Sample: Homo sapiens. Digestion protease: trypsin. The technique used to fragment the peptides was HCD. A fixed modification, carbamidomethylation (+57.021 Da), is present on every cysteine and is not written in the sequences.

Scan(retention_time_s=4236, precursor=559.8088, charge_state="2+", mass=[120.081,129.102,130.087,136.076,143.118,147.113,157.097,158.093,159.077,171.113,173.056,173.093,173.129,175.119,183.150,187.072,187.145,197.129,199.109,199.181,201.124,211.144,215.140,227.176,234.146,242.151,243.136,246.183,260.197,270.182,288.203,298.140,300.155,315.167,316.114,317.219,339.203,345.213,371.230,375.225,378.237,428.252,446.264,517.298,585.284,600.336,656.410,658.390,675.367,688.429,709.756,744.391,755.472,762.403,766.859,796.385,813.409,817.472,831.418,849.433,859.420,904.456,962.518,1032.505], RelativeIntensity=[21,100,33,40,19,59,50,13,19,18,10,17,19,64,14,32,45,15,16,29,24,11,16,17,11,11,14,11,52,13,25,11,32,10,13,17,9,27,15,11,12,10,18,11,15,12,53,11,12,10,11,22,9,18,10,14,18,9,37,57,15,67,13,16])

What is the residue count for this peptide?
Its length is 11 residues.

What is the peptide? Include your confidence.
(carb)-LLSSGTAEGLK, 99%

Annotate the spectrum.
129.102,a1
130.087,y1-NH3
147.113,y1
157.097,b1
260.197,y2
270.182,b2
300.155,internal-EGL
317.219,y3
339.203,b3-H2O
428.252,y4-H2O
446.264,y4
517.298,y5
600.336,y6-H2O
675.367,y7
744.391,y8-H2O
762.403,y8
831.418,y9-H2O
849.433,y9
859.420,b9
962.518,y10

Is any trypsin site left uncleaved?
No, none.

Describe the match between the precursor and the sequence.
Theoretical m/z = 559.8062, thus error = +4.6 ppm.